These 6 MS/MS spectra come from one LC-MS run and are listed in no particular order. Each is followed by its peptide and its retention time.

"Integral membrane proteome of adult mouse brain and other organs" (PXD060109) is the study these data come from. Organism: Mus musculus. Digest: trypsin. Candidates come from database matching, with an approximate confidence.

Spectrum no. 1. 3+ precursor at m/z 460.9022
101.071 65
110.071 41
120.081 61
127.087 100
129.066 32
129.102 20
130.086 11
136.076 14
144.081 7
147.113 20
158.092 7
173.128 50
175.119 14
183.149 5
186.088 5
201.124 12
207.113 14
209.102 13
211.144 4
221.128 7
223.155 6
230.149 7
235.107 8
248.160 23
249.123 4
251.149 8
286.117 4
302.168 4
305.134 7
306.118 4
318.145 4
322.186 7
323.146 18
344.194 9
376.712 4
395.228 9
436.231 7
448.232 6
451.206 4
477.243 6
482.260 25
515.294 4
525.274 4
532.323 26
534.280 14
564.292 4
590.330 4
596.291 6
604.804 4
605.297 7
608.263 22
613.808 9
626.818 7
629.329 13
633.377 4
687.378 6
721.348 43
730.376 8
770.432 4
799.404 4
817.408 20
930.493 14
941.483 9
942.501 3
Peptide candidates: {"GANAHLSTFSFTK": "confident, 99%"}
What each peak is:
| m/z | ion |
|---|---|
| 101.071 | a2 |
| 110.071 | immonium H |
| 120.081 | immonium F |
| 129.066 | b2 |
| 129.102 | y1-18 |
| 130.086 | y1-17 |
| 147.113 | y1 |
| 158.092 | internal AN-28 |
| 173.128 | internal LS-28 |
| 186.088 | internal AN |
| 201.124 | internal LS |
| 207.113 | internal FS-28 |
| 209.102 | internal AH |
| 221.128 | internal TF-28 |
| 223.155 | internal HL-28 |
| 230.149 | y2-18 |
| 235.107 | internal FS |
| 248.160 | y2 |
| 249.123 | internal TF |
| 251.149 | internal HL |
| 322.186 | internal AHL |
| 323.146 | internal NAH |
| 395.228 | y3 |
| 436.231 | internal NAHL |
| 451.206 | b5 |
| 482.260 | y4 |
| 525.274 | y9-18(2+) |
| 534.280 | y9(2+) |
| 564.292 | b6 |
| 626.818 | y11(2+) |
| 629.329 | y5 |
| 730.376 | y6 |
| 799.404 | y7-18 |
| 817.408 | y7 |
| 930.493 | y8 |
Retention time: 72.8 min

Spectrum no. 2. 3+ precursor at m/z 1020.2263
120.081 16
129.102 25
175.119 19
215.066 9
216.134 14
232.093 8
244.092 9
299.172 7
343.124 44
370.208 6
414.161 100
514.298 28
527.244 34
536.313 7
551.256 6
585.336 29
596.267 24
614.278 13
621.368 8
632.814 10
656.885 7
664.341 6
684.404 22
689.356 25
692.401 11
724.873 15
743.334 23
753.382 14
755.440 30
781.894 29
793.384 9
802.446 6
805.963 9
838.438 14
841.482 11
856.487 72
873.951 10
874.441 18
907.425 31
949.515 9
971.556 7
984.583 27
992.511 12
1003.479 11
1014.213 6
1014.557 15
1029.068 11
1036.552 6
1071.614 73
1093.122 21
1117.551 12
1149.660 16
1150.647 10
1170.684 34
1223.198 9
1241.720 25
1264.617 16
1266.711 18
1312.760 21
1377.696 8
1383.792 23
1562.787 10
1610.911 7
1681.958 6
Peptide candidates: {"[Acetyl]-GDQALSFLKDFLAGGIAAAVSKTAVAPIER": "confident, 99%"}
What each peak is:
| m/z | ion |
|---|---|
| 120.081 | immonium F |
| 175.119 | y1 |
| 215.066 | b2 |
| 216.134 | internal SK |
| 244.092 | internal DQ |
| 299.172 | internal LAGG |
| 343.124 | b3 |
| 414.161 | b4 |
| 514.298 | y4 |
| 527.244 | b5 |
| 536.313 | y10(2+) |
| 585.336 | y5 |
| 596.267 | b6-18 |
| 614.278 | b6 |
| 621.368 | y12(2+) |
| 632.814 | b11(2+) |
| 656.885 | y13(2+) |
| 684.404 | y6 |
| 689.356 | b12(2+) |
| 692.401 | y14(2+) |
| 724.873 | b13(2+) |
| 743.334 | b7-18 |
| 753.382 | b14(2+) |
| 755.440 | y7 |
| 781.894 | b15(2+) |
| 805.963 | y17(2+) |
| 838.438 | b16(2+) |
| 841.482 | y18(2+) |
| 856.487 | y8 |
| 873.951 | b17(2+) |
| 971.556 | y20(2+) |
| 984.583 | y9 |
| 1014.213 | precursor-18(3+) |
| 1014.557 | precursor-17(3+) |
| 1029.068 | y21(2+) |
| 1071.614 | y10 |
| 1093.122 | y22(2+) |
| 1117.551 | b10 |
| 1149.660 | y23(2+) |
| 1170.684 | y11 |
| 1223.198 | y24(2+) |
| 1241.720 | y12 |
| 1264.617 | b11 |
| 1266.711 | y25(2+) |
| 1312.760 | y13 |
| 1377.696 | b12 |
| 1383.792 | y14 |
| 1562.787 | b15 |
| 1610.911 | y17 |
| 1681.958 | y18 |
Retention time: 149.2 min

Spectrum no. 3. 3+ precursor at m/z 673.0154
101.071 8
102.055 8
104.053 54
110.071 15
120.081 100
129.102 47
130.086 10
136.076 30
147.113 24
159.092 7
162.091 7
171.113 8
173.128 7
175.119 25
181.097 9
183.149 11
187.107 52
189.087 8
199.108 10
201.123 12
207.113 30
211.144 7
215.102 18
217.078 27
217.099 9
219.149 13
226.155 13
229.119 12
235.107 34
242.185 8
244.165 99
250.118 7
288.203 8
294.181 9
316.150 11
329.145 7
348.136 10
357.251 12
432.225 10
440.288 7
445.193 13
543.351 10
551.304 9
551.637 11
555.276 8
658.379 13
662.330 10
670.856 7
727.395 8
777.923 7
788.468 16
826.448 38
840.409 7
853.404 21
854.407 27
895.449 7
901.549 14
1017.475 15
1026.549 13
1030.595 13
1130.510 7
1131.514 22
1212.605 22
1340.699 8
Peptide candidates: {"FSMPTLKGEGPDVDVSLPK": "confident, 99%"}
What each peak is:
| m/z | ion |
|---|---|
| 102.055 | immonium E |
| 104.053 | immonium M |
| 120.081 | immonium F |
| 129.102 | y1-18 |
| 130.086 | y1-17 |
| 147.113 | y1 |
| 171.113 | internal PT-28 |
| 173.128 | internal SL-28 |
| 181.097 | internal PT-18 |
| 183.149 | internal LP-28 |
| 187.107 | internal VS |
| 199.108 | internal PT |
| 201.123 | internal SL |
| 207.113 | a2 |
| 211.144 | internal LP |
| 215.102 | internal DV |
| 217.099 | b2-18 |
| 226.155 | y2-18 |
| 235.107 | b2 |
| 242.185 | internal LK |
| 244.165 | y2 |
| 348.136 | b3-18 |
| 357.251 | y3 |
| 440.288 | internal PTLK |
| 445.193 | b4-18 |
| 543.351 | y5 |
| 551.304 | y16(3+) |
| 551.637 | y16(3+)+i |
| 658.379 | y6 |
| 670.856 | y13(2+) |
| 727.395 | y14(2+) |
| 777.923 | y15(2+) |
| 826.448 | y16(2+) |
| 1026.549 | y10 |
| 1212.605 | y12 |
| 1340.699 | y13 |
Retention time: 110.1 min

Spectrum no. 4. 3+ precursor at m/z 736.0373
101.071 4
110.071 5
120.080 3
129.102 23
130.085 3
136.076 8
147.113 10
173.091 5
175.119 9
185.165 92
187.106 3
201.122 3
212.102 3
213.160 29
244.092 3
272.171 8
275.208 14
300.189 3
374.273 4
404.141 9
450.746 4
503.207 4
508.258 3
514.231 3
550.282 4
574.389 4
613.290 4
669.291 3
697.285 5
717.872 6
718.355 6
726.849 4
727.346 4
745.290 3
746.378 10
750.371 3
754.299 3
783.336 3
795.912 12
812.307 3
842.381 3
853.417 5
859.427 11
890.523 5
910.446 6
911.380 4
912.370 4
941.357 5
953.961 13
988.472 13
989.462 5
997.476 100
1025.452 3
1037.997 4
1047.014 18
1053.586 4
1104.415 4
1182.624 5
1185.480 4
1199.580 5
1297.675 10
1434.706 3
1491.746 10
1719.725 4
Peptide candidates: {"IVSSNDVGHDEYSTQSLVKK": "confident, 99%"}
What each peak is:
| m/z | ion |
|---|---|
| 101.071 | immonium Q |
| 110.071 | immonium H |
| 129.102 | y1-18 |
| 130.085 | y1-17 |
| 136.076 | immonium Y |
| 147.113 | y1 |
| 185.165 | a2 |
| 187.106 | internal VS |
| 201.122 | internal SL |
| 213.160 | b2 |
| 275.208 | y2 |
| 300.189 | b3 |
| 374.273 | y3 |
| 404.141 | internal SSND |
| 574.389 | y5 |
| 717.872 | y12(2+) |
| 746.378 | y13(2+) |
| 795.912 | y14(2+) |
| 853.417 | y15(2+) |
| 890.523 | y8 |
| 910.446 | y16(2+) |
| 953.961 | y17(2+) |
| 988.472 | y18-18(2+) |
| 997.476 | y18(2+) |
| 1037.997 | y19-18(2+) |
| 1047.014 | y19(2+) |
| 1053.586 | y9 |
| 1182.624 | y10 |
| 1297.675 | y11 |
| 1434.706 | y12 |
| 1491.746 | y13 |
| 1719.725 | b16 |
Retention time: 61.2 min

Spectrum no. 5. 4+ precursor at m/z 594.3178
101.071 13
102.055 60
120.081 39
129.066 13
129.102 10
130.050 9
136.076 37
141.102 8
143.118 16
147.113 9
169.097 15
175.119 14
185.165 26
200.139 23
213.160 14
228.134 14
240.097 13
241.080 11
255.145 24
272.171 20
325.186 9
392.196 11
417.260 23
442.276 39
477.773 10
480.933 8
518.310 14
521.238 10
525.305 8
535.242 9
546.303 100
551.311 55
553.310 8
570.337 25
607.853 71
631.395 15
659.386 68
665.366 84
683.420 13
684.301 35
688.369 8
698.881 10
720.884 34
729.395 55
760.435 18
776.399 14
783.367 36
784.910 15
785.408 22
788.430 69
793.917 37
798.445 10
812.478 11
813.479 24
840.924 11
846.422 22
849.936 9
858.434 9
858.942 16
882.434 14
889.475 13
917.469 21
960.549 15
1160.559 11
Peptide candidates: {"RLFELEEQDLFRDIQGLPR": "confident, 99%"}
What each peak is:
| m/z | ion |
|---|---|
| 101.071 | immonium Q |
| 102.055 | immonium E |
| 120.081 | immonium F |
| 175.119 | y1 |
| 255.145 | y2-17 |
| 272.171 | y2 |
| 417.260 | b3 |
| 442.276 | y4 |
| 477.773 | y8(2+) |
| 518.310 | a4 |
| 546.303 | b4 |
| 551.311 | y9(2+) |
| 553.310 | y5-17 |
| 570.337 | y5 |
| 607.853 | y10(2+) |
| 631.395 | a5 |
| 659.386 | b5 |
| 665.366 | y11(2+) |
| 683.420 | y6 |
| 720.884 | y12-17(2+) |
| 729.395 | y12(2+) |
| 760.435 | a6 |
| 784.910 | y13-18(2+) |
| 785.408 | y13-17(2+) |
| 788.430 | b6 |
| 793.917 | y13(2+) |
| 798.445 | y7 |
| 846.422 | b13(2+) |
| 858.434 | y14(2+) |
| 858.942 | y14(2+)+i |
| 889.475 | a7 |
| 917.469 | b7 |
| 1160.559 | b9 |
Probable second peptide in the scan: VLPAVGISYVVYENMK/3 at m/z 594.65, with y1 147.113, b2 213.160, y3 392.196, y4 521.238, y5 684.301, y6 783.367, y7 882.434
Retention time: 133.6 min

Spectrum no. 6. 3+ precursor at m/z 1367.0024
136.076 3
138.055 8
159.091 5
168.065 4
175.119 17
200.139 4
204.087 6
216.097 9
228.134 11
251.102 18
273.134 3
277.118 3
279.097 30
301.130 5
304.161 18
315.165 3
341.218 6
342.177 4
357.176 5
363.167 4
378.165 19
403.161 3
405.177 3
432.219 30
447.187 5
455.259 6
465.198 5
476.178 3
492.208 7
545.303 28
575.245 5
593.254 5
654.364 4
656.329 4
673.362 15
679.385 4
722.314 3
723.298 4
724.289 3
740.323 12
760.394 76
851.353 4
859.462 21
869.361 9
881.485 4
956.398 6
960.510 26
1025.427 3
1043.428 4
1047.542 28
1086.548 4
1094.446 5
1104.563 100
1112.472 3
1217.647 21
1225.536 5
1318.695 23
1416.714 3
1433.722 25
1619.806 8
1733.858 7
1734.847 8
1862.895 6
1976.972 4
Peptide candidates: {"DYVSQFESSSLGQQLNLNLLENWDTLGSTVSQLQER": "confident, 99%"}
What each peak is:
| m/z | ion |
|---|---|
| 136.076 | immonium Y |
| 159.091 | immonium W |
| 175.119 | y1 |
| 200.139 | internal LN-28 |
| 216.097 | internal SQ |
| 228.134 | internal LN |
| 251.102 | a2 |
| 273.134 | internal NW-28 |
| 277.118 | internal FE |
| 279.097 | b2 |
| 301.130 | internal NW |
| 304.161 | y2 |
| 315.165 | internal VSQ |
| 341.218 | internal LNL |
| 342.177 | internal NLN |
| 357.176 | internal LEN |
| 363.167 | internal SQF |
| 378.165 | b3 |
| 403.161 | internal WDT |
| 405.177 | internal QFE |
| 432.219 | y3 |
| 447.187 | b4-18 |
| 455.259 | internal LNLN |
| 465.198 | b4 |
| 492.208 | internal SQFE |
| 545.303 | y4 |
| 575.245 | b5-18 |
| 593.254 | b5 |
| 656.329 | y5-17 |
| 673.362 | y5 |
| 722.314 | b6-18 |
| 723.298 | b6-17 |
| 740.323 | b6 |
| 760.394 | y6 |
| 851.353 | b7-18 |
| 859.462 | y7 |
| 869.361 | b7 |
| 956.398 | b8 |
| 960.510 | y8 |
| 1025.427 | b9-18 |
| 1043.428 | b9 |
| 1047.542 | y9 |
| 1086.548 | y10-18 |
| 1104.563 | y10 |
| 1217.647 | y11 |
| 1225.536 | b11-18 |
| 1318.695 | y12 |
| 1433.722 | y13 |
| 1619.806 | y14 |
| 1862.895 | y16 |
Retention time: 145.8 min